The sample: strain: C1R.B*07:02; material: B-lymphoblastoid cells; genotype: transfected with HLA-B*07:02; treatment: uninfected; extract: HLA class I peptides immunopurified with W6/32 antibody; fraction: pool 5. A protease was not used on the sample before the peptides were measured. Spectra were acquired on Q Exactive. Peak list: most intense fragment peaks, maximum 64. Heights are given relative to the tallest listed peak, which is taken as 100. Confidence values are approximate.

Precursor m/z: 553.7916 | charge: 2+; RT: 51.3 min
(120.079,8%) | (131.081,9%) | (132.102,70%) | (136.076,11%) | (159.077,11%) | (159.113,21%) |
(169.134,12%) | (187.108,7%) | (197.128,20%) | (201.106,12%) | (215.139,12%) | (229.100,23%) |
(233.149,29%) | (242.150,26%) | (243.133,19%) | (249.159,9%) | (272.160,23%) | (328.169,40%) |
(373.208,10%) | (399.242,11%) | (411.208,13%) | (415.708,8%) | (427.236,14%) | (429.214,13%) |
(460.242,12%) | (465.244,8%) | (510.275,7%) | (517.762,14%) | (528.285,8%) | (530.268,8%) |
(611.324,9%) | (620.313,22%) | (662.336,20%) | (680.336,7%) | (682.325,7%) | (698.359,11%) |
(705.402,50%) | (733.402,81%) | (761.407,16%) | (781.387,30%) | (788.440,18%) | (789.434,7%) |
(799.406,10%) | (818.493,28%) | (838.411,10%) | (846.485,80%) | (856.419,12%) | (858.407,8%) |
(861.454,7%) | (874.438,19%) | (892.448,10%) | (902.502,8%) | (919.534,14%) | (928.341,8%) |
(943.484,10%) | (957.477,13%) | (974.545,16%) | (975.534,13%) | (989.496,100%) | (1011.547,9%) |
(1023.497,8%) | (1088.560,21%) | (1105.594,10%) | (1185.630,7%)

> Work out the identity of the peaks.
int(TG-CO)	131.081
y1	132.102
int(TG)	159.077
a2	169.134
b2	197.128
int(PM-CO)	201.106
y2-H2O	215.139
int(PM)	229.100
y2	233.149
y3-H2O	272.160
b3	328.169
y4-H2O	373.208
a4	399.242
b4	427.236
int(PMVT)	429.214
y5-H2O	460.242
b5-H2O	510.275
b5	528.285
int(PMVTT)	530.268
b6-H2O	611.324
y7-H2O	662.336
y7	680.336
b7-H2O	698.359
y8-H2O	761.407
b8-H2O	799.406
b9-H2O	856.419
b9	874.438
y9-H2O	892.448
b10-H2O	957.477
y10-H2O	989.496

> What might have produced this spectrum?
VPMVTTSTGTL [secure, 99%]

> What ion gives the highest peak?
m/z 989.496 is y10-H2O: the last 10 residues (PMVTTSTGTL), charge 1+ after loss of water.

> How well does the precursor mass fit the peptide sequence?
Calculated m/z: 553.7917; error: -0.2 ppm.

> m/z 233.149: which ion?
For m/z 233.149, the assignment is y2: the last 2 residues (TL), charge 1+.